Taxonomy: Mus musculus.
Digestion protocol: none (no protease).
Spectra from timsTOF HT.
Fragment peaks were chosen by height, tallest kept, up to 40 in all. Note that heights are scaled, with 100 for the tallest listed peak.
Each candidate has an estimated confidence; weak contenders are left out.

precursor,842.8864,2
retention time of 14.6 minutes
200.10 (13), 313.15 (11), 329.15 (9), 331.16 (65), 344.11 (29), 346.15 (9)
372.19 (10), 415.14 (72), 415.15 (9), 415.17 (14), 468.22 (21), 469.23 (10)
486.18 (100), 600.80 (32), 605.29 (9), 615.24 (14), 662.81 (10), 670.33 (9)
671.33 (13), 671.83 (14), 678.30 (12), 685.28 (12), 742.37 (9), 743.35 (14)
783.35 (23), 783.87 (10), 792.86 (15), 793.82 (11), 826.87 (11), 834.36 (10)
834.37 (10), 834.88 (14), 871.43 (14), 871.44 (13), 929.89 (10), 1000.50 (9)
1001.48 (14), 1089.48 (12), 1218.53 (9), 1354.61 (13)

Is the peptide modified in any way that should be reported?
Yes (acetylation on the N-terminus).

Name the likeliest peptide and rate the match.
  (+42.01)-GEDAAQAEKFQHPNT (99%)

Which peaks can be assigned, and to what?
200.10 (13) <int(AQ)>, 313.15 (11) <y3-H2O>, 329.15 (9) <?>, 331.16 (65) <y3>, 344.11 (29) <b3>, 346.15 (9) <?>
372.19 (10) <?>, 415.14 (72) <b4>, 415.15 (9) <?>, 415.17 (14) <?>, 468.22 (21) <y4>, 469.23 (10) <?>
486.18 (100) <b5>, 600.80 (32) <?>, 605.29 (9) <?>, 615.24 (14) <?>, 662.81 (10) <?>, 670.33 (9) <?>
671.33 (13) <y12++>, 671.83 (14) <y12++ isotope>, 678.30 (12) <?>, 685.28 (12) <b7>, 742.37 (9) <?>, 743.35 (14) <y6>
783.35 (23) <b14++>, 783.87 (10) <?>, 792.86 (15) <?>, 793.82 (11) <?>, 826.87 (11) <?>, 834.36 (10) <?>
834.37 (10) <precursor-NH3++>, 834.88 (14) <precursor-NH3++ isotope>, 871.43 (14) <?>, 871.44 (13) <y7>, 929.89 (10) <?>, 1000.50 (9) <?>
1001.48 (14) <?>, 1089.48 (12) <b10>, 1218.53 (9) <?>, 1354.61 (13) <b12>

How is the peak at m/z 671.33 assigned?
That's y12++ at m/z 671.33, in other words the last 12 residues (AAQAEKFQHPNT), charge 2+.

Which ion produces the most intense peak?
The ion observed at m/z 486.18 is b5. It represents the first 5 residues (GEDAA), charge 1+.

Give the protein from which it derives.
Caveolae-associated protein 2 (Cavin2, Q63918), residues 2 to 16.

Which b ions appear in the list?
b3, b4, b5, b7, b10, b12 and b14.